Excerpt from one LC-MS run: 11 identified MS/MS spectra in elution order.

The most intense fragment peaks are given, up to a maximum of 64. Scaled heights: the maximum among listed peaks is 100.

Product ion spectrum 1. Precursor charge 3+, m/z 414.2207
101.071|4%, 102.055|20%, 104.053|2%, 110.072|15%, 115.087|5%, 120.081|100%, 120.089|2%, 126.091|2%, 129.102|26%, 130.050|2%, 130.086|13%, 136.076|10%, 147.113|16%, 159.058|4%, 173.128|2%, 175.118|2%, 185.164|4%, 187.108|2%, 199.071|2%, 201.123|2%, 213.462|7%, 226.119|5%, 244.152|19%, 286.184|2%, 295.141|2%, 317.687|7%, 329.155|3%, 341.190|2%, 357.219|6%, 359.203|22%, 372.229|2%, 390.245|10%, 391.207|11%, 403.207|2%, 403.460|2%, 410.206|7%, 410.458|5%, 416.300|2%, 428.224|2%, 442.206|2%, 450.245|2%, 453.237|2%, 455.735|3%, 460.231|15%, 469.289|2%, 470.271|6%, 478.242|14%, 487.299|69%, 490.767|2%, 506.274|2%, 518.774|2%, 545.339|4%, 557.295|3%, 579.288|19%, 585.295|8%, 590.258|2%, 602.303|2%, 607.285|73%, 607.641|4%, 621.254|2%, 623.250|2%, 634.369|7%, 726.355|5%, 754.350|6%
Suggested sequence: RSFSEFPSRK - 99%
Calculated monoisotopic mass: 1239.6360 Da
Observed mass: 1239.640 Da
Annotated peaks: 120.08 -> imm F, 607.29 -> b_5, 487.30 -> y_4, 129.10 -> y_1-H2O, 102.06 -> imm E, 579.29 -> a_5, 244.15 -> y_4++, 147.11 -> y_1, 460.23 -> b_4-H2O, 478.24 -> b_4, 130.09 -> y_1-NH3, 391.21 -> b_3, 390.25 -> y_3, 634.37 -> y_5, 317.69 -> y_5++, 754.35 -> b_6, 470.27 -> y_4-NH3, 726.36 -> a_6, 450.25 -> a_4, 341.19 -> int. PSR, 590.26 -> b_5-NH3, 469.29 -> y_4-H2O, 286.18 -> y_2-NH3, 295.14 -> b_5-H2O++

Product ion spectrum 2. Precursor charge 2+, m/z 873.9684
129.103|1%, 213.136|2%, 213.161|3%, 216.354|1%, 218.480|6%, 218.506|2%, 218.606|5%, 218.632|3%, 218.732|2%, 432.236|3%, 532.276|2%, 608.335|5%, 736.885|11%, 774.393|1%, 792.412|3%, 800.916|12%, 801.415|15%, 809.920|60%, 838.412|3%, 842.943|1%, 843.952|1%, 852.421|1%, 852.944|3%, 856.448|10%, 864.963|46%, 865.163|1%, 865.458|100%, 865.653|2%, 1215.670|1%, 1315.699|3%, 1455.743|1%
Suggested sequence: QFRGLQSRIEQEQK - 90%
Calculated monoisotopic mass: 1745.9173 Da
Observed mass: 1745.922 Da
Annotated peaks: 865.46 -> parent-NH3++, 864.96 -> parent-H2O++, 801.42 -> b_13++ iso1, 800.92 -> b_13++, 736.89 -> b_12++, 608.34 -> b_10++, 432.24 -> b_3, 1315.70 -> y_11, 532.28 -> y_4, 1455.74 -> b_12-NH3, 1215.67 -> b_10, 129.10 -> y_1-H2O, 774.39 -> y_6

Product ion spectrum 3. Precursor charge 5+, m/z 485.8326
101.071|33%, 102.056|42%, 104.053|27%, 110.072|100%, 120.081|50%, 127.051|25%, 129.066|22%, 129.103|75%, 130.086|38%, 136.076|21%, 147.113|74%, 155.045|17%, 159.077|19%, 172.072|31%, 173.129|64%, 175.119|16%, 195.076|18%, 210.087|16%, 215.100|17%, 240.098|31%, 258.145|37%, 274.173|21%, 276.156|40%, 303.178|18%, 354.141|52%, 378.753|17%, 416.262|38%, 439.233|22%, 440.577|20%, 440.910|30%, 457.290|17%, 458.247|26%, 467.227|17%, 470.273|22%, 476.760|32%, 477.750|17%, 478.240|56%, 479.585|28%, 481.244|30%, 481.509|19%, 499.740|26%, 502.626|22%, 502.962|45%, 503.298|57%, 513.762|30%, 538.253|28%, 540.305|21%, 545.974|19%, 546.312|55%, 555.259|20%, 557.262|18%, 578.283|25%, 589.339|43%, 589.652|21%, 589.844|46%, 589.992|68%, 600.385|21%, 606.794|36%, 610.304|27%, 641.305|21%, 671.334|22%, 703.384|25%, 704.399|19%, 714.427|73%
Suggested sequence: SIRFAAGHDAEGSQSHVHFDEK - 90%
Calculated monoisotopic mass: 2424.1207 Da
From protein: Adipose-secreted signaling protein (Adissp, Q9D1K7)
Position in protein: 14-35
Organism: Mus musculus
Observed mass: 2424.127 Da
Annotated peaks: 110.07 -> imm H, 129.10 -> y_1-H2O, 147.11 -> y_1, 173.13 -> a_2, 478.24 -> b_9++, 120.08 -> imm F, 102.06 -> imm E, 276.16 -> y_2, 130.09 -> y_1-NH3, 258.15 -> y_2-H2O, 606.79 -> b_12++, 101.07 -> imm Q, 513.76 -> b_10++, 538.25 -> y_4, 499.74 -> y_8++, 578.28 -> b_11++, 641.31 -> b_13-H2O++, 555.26 -> y_9-NH3++

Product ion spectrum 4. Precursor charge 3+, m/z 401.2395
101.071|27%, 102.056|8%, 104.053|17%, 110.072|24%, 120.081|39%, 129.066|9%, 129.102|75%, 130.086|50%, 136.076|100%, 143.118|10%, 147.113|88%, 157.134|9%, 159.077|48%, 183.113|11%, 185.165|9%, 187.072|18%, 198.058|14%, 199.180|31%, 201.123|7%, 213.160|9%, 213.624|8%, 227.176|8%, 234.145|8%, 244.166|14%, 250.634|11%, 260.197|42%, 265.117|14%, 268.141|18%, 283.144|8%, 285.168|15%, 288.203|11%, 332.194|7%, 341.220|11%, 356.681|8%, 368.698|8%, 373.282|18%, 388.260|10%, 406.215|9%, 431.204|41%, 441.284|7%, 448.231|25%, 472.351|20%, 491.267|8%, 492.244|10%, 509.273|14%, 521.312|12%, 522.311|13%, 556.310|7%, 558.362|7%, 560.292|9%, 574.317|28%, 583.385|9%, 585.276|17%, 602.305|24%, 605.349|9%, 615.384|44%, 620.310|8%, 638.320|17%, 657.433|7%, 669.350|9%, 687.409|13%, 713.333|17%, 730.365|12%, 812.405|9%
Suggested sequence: QRYPGQVILK - 99%
Calculated monoisotopic mass: 1200.6979 Da
From protein: Junction-mediating and -regulatory protein (Jmy, Q9QXM1)
Position in protein: 679-688
Organism: Mus musculus
Observed mass: 1200.697 Da
Annotated peaks: 136.08 -> imm Y, 147.11 -> y_1, 129.10 -> y_1-H2O, 130.09 -> y_1-NH3, 260.20 -> y_2, 431.20 -> b_3-NH3, 199.18 -> int. IL-CO, 101.07 -> a_1, 448.23 -> b_3, 602.31 -> b_5, 472.35 -> y_4, 268.14 -> b_2-NH3, 373.28 -> y_3, 713.33 -> b_6-NH3, 585.28 -> b_5-NH3, 285.17 -> b_2, 730.37 -> b_6, 341.22 -> int. QVI, 185.17 -> int. VI-CO, 812.41 -> b_7-NH3, 213.16 -> int. VI, 583.39 -> y_5-NH3, 406.22 -> b_7-H2O++, 227.18 -> int. IL, 356.68 -> b_6-H2O++, 657.43 -> y_6

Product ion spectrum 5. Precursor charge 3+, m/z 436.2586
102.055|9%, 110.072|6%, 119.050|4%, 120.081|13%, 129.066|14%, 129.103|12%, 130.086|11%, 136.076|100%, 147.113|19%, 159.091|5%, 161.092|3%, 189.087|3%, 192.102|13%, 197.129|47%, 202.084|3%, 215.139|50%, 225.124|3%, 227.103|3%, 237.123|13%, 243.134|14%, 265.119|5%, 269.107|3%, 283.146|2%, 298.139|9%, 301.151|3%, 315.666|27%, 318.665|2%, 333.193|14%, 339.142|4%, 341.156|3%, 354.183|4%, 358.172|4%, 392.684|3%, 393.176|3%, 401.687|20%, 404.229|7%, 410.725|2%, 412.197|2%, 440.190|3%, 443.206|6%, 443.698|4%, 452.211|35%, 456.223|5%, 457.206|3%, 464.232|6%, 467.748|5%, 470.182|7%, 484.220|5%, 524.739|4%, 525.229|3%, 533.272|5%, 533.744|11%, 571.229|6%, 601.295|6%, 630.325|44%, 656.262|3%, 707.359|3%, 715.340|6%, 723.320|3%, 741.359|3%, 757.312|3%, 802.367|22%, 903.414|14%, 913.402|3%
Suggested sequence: HRAAEAAINILK - 90%
Calculated monoisotopic mass: 1305.7517 Da
From protein: Interferon-inducible double-stranded RNA-dependent protein kinase activator A (Prkra, Q9WTX2)
Position in protein: 89-100
Organism: Mus musculus
Observed mass: 1305.754 Da
Annotated peaks: 147.11 -> y_1, 129.10 -> y_1-H2O, 130.09 -> y_1-NH3, 102.06 -> imm E, 110.07 -> imm H, 467.75 -> b_9++, 354.18 -> b_7++, 707.36 -> b_7, 283.15 -> b_5++, 318.67 -> b_6++, 410.73 -> b_8++
Probable co-eluting peptide: EIYTSNHMWK/3 at m/z 436.87, with 243.13 -> b_2, 333.19 -> y_2, 464.23 -> y_3, 601.30 -> y_4, 715.34 -> y_5, 802.37 -> y_6, 903.41 -> y_7

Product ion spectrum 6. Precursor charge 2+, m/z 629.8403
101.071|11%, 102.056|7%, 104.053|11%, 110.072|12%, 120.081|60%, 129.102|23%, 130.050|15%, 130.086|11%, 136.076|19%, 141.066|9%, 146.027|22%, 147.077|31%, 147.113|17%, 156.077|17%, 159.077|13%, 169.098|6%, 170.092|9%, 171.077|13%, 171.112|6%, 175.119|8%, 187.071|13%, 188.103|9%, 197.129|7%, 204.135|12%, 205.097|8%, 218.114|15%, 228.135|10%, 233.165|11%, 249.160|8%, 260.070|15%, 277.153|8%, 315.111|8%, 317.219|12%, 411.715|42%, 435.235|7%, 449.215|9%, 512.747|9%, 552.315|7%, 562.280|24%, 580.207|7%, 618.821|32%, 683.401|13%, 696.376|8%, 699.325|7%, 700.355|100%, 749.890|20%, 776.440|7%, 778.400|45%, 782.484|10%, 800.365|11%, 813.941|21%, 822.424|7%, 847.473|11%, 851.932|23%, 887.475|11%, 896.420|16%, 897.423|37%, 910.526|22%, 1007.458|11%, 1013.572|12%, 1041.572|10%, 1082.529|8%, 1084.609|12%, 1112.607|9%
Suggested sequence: AWRAVVVQMAQ - 90%
Calculated monoisotopic mass: 1257.6652 Da
From protein: Membrane protein MLC1 (Mlc1, Q8VHK5)
Position in protein: 372-382
Organism: Mus musculus
Observed mass: 1257.666 Da
Annotated peaks: 147.08 -> y_1, 910.53 -> b_8, 130.05 -> y_1-NH3, 218.11 -> y_2, 683.40 -> b_6, 1084.61 -> a_10, 1013.57 -> a_9, 101.07 -> imm Q, 104.05 -> imm M, 1041.57 -> b_9, 1112.61 -> b_10

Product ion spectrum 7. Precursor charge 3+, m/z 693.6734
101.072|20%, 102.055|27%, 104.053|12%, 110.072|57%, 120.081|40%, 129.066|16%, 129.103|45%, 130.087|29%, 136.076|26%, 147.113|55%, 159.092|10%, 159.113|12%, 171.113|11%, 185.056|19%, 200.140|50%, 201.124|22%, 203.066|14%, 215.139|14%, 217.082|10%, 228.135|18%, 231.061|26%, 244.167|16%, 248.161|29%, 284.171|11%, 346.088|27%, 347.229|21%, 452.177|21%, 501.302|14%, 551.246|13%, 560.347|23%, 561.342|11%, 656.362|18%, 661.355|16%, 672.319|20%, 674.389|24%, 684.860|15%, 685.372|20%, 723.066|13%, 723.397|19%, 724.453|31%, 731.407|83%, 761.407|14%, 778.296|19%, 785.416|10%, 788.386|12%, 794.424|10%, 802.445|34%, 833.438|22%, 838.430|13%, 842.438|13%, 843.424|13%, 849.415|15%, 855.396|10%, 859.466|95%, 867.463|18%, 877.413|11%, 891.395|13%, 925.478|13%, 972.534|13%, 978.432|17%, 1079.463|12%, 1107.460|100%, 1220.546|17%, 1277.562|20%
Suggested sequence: DDDFERISELGAGNGGVVTK - 99%
Calculated monoisotopic mass: 2077.9916 Da
From protein: Dual specificity mitogen-activated protein kinase kinase 2 (Map2k2, Q63932)
Position in protein: 69-88
Organism: Mus musculus
Observed mass: 2077.998 Da
Annotated peaks: 1107.46 -> b_9, 859.47 -> y_10, 731.41 -> y_8, 147.11 -> y_1, 129.10 -> y_1-H2O, 120.08 -> imm F, 802.45 -> y_9, 248.16 -> y_2, 130.09 -> y_1-NH3, 102.06 -> imm E, 346.09 -> b_3, 231.06 -> b_2, 674.39 -> y_7, 560.35 -> y_6, 201.12 -> int. IS, 347.23 -> y_3, 1277.56 -> b_11, 101.07 -> int. GA-CO, 778.30 -> b_6, 867.46 -> y_17++, 1220.55 -> b_10, 129.07 -> int. GA, 203.07 -> a_2, 215.14 -> y_4-NH3++, 891.40 -> b_7, 842.44 -> y_10-NH3, 1079.46 -> a_9, 171.11 -> int. LG, 785.42 -> y_9-NH3, 217.08 -> int. SE

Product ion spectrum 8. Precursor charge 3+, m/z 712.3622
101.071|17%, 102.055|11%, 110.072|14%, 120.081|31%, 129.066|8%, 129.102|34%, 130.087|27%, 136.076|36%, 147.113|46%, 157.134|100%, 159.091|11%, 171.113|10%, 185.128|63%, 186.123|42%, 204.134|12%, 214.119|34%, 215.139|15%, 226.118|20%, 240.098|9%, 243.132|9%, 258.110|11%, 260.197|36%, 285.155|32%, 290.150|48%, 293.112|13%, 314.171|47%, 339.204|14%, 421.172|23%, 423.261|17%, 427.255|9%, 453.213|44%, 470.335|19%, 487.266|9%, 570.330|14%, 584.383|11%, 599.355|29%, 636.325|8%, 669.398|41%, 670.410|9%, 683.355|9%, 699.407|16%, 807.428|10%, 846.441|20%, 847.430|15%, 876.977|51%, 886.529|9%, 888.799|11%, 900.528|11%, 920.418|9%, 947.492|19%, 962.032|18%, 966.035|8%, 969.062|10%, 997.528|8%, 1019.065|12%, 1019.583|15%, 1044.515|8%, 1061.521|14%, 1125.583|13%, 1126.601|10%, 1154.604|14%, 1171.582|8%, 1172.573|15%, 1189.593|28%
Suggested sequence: AIEIYEQVGANTM[+15.9949]DNPLLK - 99%
Calculated monoisotopic mass: 2134.0616 Da
From protein: Beta-soluble NSF attachment protein (Napb, P28663)
Position in protein: 181-199
Organism: Mus musculus
Observed mass: 2134.065 Da
Annotated peaks: 157.13 -> a_2, 185.13 -> b_2, 314.17 -> b_3, 147.11 -> y_1, 136.08 -> imm Y, 260.20 -> y_2, 129.10 -> y_1-H2O, 285.16 -> int. QVG, 1189.59 -> y_11, 130.09 -> y_1-NH3, 421.17 -> int. YEQ, 846.44 -> y_7, 947.49 -> y_8, 470.34 -> y_4, 101.07 -> imm Q, 699.41 -> y_6, 215.14 -> int. IE-CO, 847.43 -> b_7, 1172.57 -> y_11-NH3, 1061.52 -> y_9, 293.11 -> int. YE, 584.38 -> y_5, 102.06 -> imm E, 258.11 -> int. EQ, 427.26 -> b_4, 243.13 -> int. IE, 240.10 -> int. EQ-H2O, 1171.58 -> b_11-NH3, 1044.52 -> y_9-NH3, 129.07 -> int. GA, 997.53 -> y_9-CH4SO, 636.33 -> y_12-NH3++

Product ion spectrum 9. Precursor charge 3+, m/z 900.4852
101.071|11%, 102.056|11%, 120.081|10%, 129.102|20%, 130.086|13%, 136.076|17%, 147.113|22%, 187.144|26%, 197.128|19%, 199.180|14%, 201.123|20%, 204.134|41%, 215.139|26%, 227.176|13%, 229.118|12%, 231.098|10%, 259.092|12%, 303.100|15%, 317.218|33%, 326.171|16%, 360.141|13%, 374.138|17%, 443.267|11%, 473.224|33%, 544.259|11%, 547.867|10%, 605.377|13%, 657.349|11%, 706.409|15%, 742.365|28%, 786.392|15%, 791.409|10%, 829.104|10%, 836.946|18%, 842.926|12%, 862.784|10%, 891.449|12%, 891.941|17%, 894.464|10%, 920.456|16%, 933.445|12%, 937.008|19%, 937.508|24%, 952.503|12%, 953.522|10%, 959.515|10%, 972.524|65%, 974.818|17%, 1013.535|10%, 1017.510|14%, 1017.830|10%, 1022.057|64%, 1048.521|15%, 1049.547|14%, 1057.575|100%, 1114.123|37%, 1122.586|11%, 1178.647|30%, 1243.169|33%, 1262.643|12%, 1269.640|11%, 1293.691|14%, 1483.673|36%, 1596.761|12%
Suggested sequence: LTEELAVANNRIITLQEEMERVK - 99%
Calculated monoisotopic mass: 2698.4324 Da
From protein: Protein RUFY3 (Rufy3, Q9D394)
Position in protein: 295-317
Organism: Mus musculus
Observed mass: 2698.434 Da
Annotated peaks: 1057.58 -> y_18++, 972.52 -> y_16++, 1022.06 -> y_17++, 1114.12 -> y_19++, 473.22 -> b_4, 1243.17 -> y_21++, 1178.65 -> y_20++, 215.14 -> b_2, 187.14 -> a_2, 937.51 -> y_15++ iso1, 147.11 -> y_1, 129.10 -> y_1-H2O, 937.01 -> y_15++, 197.13 -> b_2-H2O, 920.46 -> y_7, 326.17 -> b_3-H2O, 1048.52 -> y_8, 199.18 -> int. II-CO, 1293.69 -> y_22++, 130.09 -> y_1-NH3, 360.14 -> int. TEE, 227.18 -> int. II, 259.09 -> int. EE, 1262.64 -> y_10, 101.07 -> imm Q, 102.06 -> imm E, 657.35 -> b_6, 791.41 -> y_6, 231.10 -> int. TE, 1013.54 -> y_17-NH3++

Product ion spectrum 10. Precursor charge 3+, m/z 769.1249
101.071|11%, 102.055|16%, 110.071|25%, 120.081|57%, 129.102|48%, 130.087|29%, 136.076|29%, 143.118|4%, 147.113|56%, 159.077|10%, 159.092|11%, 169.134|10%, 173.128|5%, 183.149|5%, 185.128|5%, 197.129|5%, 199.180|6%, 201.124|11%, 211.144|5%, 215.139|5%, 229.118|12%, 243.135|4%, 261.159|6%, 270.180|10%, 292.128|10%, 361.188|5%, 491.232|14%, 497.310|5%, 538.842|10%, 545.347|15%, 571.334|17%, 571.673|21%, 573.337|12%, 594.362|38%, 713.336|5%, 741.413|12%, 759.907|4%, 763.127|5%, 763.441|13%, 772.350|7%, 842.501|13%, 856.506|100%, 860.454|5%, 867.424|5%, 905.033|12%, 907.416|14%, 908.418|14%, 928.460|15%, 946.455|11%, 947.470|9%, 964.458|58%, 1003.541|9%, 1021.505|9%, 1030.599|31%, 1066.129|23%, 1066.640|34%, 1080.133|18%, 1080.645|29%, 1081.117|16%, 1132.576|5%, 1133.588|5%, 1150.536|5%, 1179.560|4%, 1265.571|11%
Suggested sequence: VPVNLLRAGRIFVFEPPPGVK - 90%
Calculated monoisotopic mass: 2304.3470 Da
From protein: Cytoplasmic dynein 1 heavy chain 1 (Dync1h1, Q9JHU4)
Position in protein: 4132-4152
Organism: Mus musculus
Observed mass: 2304.353 Da
Annotated peaks: 856.51 -> b_15++, 120.08 -> imm F, 147.11 -> y_1, 129.10 -> y_1-H2O, 594.36 -> y_6, 1030.60 -> b_19++, 130.09 -> y_1-NH3, 1080.13 -> b_20++, 102.06 -> imm E, 905.03 -> b_16++, 169.13 -> a_2, 538.84 -> b_10++, 763.13 -> parent-H2O+++, 497.31 -> y_5, 197.13 -> b_2

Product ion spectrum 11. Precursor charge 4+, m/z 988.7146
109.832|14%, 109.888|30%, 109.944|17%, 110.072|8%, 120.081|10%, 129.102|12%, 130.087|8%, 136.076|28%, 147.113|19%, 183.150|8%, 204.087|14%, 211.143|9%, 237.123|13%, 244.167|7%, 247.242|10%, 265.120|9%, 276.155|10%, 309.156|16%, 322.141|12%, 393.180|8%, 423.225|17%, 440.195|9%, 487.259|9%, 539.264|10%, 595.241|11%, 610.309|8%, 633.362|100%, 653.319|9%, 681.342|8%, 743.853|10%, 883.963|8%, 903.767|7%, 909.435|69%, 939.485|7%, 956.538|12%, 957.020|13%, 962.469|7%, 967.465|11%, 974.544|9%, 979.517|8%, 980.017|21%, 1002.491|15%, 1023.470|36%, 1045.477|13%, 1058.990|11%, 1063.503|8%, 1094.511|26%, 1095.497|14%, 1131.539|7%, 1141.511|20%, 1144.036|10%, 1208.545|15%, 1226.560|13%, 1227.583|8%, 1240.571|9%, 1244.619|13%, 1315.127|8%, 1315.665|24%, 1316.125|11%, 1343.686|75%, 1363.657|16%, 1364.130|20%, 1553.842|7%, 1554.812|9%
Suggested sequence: TYGAPETELTYPPNMVAAPLAEEEHVSSATSITECDK - 90%
Calculated monoisotopic mass: 3950.8078 Da
From protein: Microtubule-associated protein 1A (Map1a, Q9QYR6)
Position in protein: 800-836
Organism: Mus musculus
Observed mass: 3950.829 Da
Annotated peaks: 909.44 -> y_26+++, 1023.47 -> y_19++, 136.08 -> imm Y, 1094.51 -> y_21++, 1141.51 -> y_11, 147.11 -> y_1, 309.16 -> int. PPN, 1363.66 -> y_26++, 1208.55 -> b_11-H2O, 1226.56 -> b_11, 237.12 -> a_2, 1045.48 -> b_10-H2O, 129.10 -> y_1-H2O, 322.14 -> b_3, 1058.99 -> y_20++, 595.24 -> y_5, 1144.04 -> y_22++, 539.26 -> int. PPNMV, 440.20 -> y_8-NH3++, 265.12 -> b_2, 1240.57 -> y_12, 130.09 -> y_1-NH3, 1063.50 -> b_10, 110.07 -> imm H, 1315.13 -> y_25++, 393.18 -> b_4

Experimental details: The sample was sourced from Mus musculus. The proteins underwent trypsin digestion. Fragmentation by HCD; spectra measured on Q Exactive HF.